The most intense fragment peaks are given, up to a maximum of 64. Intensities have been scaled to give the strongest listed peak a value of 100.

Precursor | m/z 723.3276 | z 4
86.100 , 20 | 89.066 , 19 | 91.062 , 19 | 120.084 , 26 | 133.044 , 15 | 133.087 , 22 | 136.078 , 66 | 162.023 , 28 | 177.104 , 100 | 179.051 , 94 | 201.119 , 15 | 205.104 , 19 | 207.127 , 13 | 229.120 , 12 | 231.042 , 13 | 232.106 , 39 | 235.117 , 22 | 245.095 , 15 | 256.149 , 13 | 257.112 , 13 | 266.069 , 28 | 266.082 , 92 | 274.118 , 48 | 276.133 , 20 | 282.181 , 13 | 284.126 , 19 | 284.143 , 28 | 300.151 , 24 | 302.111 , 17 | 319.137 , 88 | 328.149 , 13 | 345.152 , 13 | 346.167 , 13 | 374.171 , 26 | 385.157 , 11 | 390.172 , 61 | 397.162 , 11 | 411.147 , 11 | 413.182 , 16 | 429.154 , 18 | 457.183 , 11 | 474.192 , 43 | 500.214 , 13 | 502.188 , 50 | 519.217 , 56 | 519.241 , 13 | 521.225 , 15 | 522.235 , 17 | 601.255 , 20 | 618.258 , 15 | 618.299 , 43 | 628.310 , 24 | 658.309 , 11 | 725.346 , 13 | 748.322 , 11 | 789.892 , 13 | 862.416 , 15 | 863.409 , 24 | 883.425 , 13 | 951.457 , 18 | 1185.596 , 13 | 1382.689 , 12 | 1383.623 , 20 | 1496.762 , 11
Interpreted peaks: 86.100 immonium L/I | 120.084 immonium F | 133.044 immonium C(cam) | 136.078 immonium Y | 177.104 a1 | 179.051 y1 | 229.120 internal EV | 266.082 y2 | 284.143 internal PW | 302.111 b2-NH3 | 319.137 b2 | 374.171 internal PFE | 390.172 b3 | 413.182 internal PWE | 429.154 y3 | 500.214 internal PWES | 502.188 b4-NH3 | 519.217 b4 | 601.255 b5-NH3 | 618.299 b5 | 628.310 internal PWESK | 748.322 b6-NH3 | 862.416 b7 | 1383.623 y11-H2O
Rank 1: (cam)-FNAEVFPWESKPHPFEFITTYSC(cam)
ID confidence: possible, 40%

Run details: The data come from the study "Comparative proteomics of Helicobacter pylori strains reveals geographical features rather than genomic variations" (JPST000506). Experimental condition: organism: Helicobacter pylori. Digestion: trypsin.